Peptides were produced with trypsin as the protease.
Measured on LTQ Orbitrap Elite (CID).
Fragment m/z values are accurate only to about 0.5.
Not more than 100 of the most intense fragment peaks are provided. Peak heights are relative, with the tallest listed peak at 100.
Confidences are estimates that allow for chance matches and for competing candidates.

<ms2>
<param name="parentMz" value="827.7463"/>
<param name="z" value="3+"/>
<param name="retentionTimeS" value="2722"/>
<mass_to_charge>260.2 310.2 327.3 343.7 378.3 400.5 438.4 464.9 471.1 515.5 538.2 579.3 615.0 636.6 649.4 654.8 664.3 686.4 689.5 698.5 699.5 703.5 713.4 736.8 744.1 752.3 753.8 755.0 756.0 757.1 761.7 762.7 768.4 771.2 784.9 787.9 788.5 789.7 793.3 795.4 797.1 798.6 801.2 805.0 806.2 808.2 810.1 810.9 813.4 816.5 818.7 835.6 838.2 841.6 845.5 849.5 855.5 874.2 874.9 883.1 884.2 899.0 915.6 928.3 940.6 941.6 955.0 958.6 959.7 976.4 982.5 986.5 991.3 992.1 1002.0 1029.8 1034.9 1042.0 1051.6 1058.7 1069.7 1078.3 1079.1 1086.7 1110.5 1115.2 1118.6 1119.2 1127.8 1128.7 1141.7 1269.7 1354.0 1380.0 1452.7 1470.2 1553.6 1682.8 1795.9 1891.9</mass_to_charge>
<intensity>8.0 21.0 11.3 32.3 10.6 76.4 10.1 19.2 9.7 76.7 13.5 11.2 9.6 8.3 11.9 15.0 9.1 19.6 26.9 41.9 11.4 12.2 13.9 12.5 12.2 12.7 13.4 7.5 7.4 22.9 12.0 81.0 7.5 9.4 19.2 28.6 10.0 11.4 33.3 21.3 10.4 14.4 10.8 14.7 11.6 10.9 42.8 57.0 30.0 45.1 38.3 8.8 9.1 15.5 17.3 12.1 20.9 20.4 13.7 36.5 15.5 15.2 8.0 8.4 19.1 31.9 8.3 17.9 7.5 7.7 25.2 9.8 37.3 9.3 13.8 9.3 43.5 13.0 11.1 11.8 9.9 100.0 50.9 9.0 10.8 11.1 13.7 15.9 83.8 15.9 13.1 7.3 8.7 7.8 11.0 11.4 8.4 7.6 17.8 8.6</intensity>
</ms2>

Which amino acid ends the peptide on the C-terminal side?
Arginine, i.e. R.

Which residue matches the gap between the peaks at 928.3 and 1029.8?
The match is threonine (T): gap 101.5, residue mass 101.0.

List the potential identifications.
QVVSSSEQLQSC(+47.98)QTEIIELRR, probability 90%

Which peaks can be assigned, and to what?
- y18++, 1078.3
- y19++, 1127.8
- y12++, 762.7
- y8++, 515.5
- y6++, 400.5
- y17++, 1034.9
- y13-H2O++, 810.1
- y11++, 698.5
- y13++, 818.7
- y16++, 991.3
- y14++, 883.1
- y5++, 343.7
- b3-NH3, 310.2
- y5, 686.4
- y7++, 464.9
- b9, 958.6
- b16, 1795.9
- b8, 845.5
- y10++, 654.8
- y19+++, 752.3
- b3, 327.3
- y9++, 579.3
- b13, 1452.7
- y8, 1029.8
- b10, 1086.7
- y7, 928.3
- b14, 1553.6
- b17++, 955.0
- b15, 1682.8
- b14-H2O++, 768.4
- b9 iso1, 959.7

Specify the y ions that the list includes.
y5, y6, y7, y8, y9, y10, y11, y12, y13, y14, y16, y17, y18 and y19.

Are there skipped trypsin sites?
Count: 1. Location: after R20.

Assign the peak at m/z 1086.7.
m/z: 1086.7 | Ion: b10 | Description: the first 10 residues (QVVSSSEQLQ), charge 1+

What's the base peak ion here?
The ion at m/z 1078.3 is y18++, corresponding to the last 18 residues (SSSEQLQSCQTEIIELRR), charge 2+.